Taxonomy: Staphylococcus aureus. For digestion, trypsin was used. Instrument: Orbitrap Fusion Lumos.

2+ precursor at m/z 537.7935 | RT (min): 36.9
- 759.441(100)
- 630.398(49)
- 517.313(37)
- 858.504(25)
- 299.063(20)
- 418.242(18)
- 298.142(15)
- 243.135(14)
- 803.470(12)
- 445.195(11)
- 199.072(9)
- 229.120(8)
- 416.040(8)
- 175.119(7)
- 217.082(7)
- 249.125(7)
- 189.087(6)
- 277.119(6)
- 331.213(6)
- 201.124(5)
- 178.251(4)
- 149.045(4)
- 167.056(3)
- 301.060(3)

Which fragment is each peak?
759.44	y7
630.40	y6
517.31	y5
858.50	y8
418.24	y4
298.14	b3-H2O
243.14	internal EI
445.20	b4
199.07	b2-H2O
229.12	internal VE
175.12	y1
217.08	b2
189.09	a2
331.21	y3
201.12	internal TV

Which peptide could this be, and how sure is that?
#1 DTVEIVSGVR (0.99)

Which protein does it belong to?
Chorismate synthase (aroC, Q59803), residues 54 to 63 (other genes whose proteins hold it: 4).